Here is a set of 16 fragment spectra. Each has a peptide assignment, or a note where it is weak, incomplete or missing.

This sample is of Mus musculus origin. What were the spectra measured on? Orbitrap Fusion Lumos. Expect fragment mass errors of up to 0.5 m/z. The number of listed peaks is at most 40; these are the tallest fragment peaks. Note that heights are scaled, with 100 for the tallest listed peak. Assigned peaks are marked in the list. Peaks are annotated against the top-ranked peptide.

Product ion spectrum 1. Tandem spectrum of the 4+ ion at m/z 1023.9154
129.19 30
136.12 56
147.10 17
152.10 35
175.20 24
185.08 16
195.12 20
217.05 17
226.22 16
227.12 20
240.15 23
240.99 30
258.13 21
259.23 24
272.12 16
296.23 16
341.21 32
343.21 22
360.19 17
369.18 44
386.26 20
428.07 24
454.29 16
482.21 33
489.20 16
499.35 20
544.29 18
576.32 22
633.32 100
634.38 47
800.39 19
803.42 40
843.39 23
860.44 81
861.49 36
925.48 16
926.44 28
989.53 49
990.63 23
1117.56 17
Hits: no peptide assigned
Precursor neutral mass: 4091.632 Da

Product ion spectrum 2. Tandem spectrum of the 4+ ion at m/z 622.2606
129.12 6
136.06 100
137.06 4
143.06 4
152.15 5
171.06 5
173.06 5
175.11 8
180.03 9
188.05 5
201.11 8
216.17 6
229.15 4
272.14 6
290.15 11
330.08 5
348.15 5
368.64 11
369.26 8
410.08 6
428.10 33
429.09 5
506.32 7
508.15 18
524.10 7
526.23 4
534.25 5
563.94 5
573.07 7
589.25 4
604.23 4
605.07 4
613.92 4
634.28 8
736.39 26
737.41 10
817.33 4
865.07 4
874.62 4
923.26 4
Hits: unidentified
Precursor neutral mass: 2485.013 Da

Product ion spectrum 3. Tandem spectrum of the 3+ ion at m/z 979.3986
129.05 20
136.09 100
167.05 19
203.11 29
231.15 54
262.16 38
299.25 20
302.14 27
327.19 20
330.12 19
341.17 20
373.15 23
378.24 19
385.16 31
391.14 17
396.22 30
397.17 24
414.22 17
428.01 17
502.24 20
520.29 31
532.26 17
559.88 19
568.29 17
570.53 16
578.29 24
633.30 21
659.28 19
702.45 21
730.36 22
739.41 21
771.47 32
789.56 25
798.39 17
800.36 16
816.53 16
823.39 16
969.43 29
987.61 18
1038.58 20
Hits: unknown
Precursor neutral mass: 2935.174 Da

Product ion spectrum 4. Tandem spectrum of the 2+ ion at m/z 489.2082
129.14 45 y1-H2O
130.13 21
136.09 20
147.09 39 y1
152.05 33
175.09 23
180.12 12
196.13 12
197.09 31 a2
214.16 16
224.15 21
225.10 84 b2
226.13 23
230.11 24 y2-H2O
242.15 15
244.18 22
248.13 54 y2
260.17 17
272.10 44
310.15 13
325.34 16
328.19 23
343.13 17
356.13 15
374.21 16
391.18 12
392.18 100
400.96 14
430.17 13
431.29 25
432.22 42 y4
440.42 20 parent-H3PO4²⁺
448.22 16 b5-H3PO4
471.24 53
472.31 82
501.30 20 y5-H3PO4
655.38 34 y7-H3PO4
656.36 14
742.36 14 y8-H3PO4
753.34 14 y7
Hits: {"HSPGS(+79.97)PSTK": "95%"}
Monoisotopic mass: 976.4015 Da
Protein: Ankyrin-2 (Ank2, Q8C8R3)
Precursor neutral mass: 976.402 Da

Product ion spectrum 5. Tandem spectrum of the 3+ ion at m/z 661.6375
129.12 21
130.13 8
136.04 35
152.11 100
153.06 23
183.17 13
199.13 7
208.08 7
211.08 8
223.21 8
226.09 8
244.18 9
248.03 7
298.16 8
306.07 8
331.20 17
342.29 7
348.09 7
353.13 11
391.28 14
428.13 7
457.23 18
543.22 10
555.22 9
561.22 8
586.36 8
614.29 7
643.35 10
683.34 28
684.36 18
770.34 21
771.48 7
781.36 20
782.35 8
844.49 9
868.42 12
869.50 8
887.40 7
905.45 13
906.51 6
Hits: not identified
Precursor neutral mass: 1981.891 Da

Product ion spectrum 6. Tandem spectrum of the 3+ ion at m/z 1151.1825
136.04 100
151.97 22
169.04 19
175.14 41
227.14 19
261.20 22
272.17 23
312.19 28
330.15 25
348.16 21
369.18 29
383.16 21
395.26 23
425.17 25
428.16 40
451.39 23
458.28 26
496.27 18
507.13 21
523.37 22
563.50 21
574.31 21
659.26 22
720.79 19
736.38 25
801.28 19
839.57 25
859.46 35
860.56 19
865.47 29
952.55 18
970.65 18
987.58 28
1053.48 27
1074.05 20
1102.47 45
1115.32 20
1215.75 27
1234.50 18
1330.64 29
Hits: no confident match
Precursor neutral mass: 3450.526 Da

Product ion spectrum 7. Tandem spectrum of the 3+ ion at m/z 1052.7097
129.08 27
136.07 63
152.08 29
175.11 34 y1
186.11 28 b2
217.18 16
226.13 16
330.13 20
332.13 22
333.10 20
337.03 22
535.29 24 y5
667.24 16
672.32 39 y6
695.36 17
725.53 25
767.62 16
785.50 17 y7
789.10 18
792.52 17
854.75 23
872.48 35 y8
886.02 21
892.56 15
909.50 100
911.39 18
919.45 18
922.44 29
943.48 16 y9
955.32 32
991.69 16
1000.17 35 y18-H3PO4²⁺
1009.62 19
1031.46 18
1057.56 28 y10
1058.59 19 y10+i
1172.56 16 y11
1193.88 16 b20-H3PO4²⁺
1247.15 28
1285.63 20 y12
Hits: {"KGS(+79.97)S(+79.97)S(+79.97)EEDEREDS(+79.97)DLDNASIHSSSVR": "99%"}
Monoisotopic mass: 3155.1044 Da
Protein: Chromodomain-helicase-DNA-binding protein 5 (Chd5, A2A8L1)
Precursor neutral mass: 3155.107 Da

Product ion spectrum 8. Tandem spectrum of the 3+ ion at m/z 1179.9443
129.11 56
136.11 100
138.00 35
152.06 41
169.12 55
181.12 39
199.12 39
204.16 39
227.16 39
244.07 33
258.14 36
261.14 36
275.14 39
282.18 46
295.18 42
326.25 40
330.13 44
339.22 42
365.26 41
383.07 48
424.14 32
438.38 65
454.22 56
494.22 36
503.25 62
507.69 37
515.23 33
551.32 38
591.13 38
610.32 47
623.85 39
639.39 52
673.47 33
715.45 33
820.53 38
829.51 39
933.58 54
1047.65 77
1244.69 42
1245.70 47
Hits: no confident match
Precursor neutral mass: 3536.811 Da

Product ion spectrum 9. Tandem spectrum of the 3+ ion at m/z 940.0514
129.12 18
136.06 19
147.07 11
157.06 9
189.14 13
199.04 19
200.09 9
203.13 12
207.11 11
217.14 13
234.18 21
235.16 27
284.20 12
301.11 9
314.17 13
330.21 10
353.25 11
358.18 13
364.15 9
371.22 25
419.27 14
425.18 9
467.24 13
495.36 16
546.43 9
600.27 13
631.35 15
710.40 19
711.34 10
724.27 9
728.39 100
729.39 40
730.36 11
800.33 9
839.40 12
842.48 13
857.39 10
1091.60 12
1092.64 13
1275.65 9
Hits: no reliable match
Precursor neutral mass: 2817.132 Da

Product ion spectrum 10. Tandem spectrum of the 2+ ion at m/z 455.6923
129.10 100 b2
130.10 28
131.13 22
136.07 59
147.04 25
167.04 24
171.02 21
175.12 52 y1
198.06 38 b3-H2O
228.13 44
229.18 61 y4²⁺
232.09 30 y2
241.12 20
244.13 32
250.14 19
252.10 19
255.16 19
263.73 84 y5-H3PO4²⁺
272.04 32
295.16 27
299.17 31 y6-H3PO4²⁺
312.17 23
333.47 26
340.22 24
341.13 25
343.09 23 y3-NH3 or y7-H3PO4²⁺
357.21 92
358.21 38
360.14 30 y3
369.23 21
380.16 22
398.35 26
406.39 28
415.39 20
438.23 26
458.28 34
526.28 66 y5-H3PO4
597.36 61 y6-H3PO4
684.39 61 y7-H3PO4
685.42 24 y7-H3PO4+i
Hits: {"GASAS(+79.97)PQGR": "99%"}
Monoisotopic mass: 909.3706 Da
Protein: Serine/arginine repetitive matrix protein 1 (Srrm1, Q52KI8)
Precursor neutral mass: 909.370 Da

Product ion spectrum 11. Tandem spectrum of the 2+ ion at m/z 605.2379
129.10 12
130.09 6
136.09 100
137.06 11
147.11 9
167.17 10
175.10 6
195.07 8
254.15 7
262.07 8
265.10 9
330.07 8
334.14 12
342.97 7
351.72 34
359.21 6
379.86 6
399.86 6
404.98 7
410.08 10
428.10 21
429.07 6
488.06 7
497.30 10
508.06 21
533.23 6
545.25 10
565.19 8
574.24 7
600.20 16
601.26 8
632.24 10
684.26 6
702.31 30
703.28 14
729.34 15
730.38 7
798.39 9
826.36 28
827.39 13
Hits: unknown
Precursor neutral mass: 1208.461 Da

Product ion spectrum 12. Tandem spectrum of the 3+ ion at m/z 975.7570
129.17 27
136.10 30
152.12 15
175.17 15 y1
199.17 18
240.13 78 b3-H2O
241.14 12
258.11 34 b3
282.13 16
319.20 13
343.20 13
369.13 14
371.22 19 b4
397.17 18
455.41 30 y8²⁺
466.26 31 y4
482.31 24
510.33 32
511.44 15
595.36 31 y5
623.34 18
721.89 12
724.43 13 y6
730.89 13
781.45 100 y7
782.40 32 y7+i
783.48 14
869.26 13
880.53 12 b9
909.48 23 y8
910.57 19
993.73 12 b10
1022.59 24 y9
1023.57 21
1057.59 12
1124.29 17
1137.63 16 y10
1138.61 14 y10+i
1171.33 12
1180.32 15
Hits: {"GSIILDSGHLSTAS(+79.97)S(+79.97)SDDLKGEEGSFR": "10%", "GSIILDSGHLSTASS(+79.97)S(+79.97)DDLKGEEGSFR": "10%", "GSIILDSGHLS(+79.97)TAS(+79.97)SSDDLKGEEGSFR": "10%", "GSIILDSGHLSTAS(+79.97)SS(+79.97)DDLKGEEGSFR": "10%"}
The site of the modification is ambiguous.
Precursor neutral mass: 2924.249 Da

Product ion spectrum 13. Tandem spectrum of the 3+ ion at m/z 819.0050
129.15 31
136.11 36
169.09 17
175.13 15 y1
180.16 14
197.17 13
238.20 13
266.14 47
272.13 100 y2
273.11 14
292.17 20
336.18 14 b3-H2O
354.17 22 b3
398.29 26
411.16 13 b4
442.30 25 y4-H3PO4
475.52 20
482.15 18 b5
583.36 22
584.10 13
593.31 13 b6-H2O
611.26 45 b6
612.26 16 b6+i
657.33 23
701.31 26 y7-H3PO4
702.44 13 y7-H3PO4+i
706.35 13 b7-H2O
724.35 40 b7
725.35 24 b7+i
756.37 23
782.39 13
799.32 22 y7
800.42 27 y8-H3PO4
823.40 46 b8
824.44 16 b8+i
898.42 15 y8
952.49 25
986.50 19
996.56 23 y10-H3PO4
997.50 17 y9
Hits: {"TDHGAEIVY(+79.97)KS(+79.97)PVVSGDTS(+79.97)PR": "90%", "TDHGAEIVY(+79.97)KS(+79.97)PVVSGDT(+79.97)SPR": "10%"}
The site of the modification is ambiguous.
Monoisotopic mass: 2453.9907 Da
Protein: Microtubule-associated protein tau (Mapt, P10637)
Precursor neutral mass: 2453.993 Da

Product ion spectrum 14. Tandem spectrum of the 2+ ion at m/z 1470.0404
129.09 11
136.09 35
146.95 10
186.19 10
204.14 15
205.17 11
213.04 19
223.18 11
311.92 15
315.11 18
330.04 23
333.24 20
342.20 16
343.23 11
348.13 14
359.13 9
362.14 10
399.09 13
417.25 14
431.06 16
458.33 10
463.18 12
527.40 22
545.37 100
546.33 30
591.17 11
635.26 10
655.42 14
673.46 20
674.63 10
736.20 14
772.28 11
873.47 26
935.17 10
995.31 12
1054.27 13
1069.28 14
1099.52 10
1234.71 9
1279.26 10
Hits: no reliable match
Precursor neutral mass: 2938.066 Da

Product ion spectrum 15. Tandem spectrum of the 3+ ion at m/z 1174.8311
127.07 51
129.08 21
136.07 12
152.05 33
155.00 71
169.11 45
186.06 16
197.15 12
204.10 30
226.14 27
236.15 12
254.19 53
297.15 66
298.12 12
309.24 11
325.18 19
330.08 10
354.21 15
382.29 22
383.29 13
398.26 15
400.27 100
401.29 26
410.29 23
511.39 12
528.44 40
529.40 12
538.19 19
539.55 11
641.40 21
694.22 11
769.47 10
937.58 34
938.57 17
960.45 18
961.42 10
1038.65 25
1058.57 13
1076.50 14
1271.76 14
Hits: no reliable match
Precursor neutral mass: 3521.471 Da

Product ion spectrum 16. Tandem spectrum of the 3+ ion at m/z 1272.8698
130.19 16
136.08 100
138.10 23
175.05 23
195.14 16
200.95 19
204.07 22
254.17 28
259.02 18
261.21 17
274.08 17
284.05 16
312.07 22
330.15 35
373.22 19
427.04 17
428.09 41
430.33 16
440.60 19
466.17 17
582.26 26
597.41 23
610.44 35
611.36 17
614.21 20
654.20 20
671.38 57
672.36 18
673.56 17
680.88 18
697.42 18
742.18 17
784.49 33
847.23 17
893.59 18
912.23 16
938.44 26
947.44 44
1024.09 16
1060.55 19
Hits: none found
Precursor neutral mass: 3815.588 Da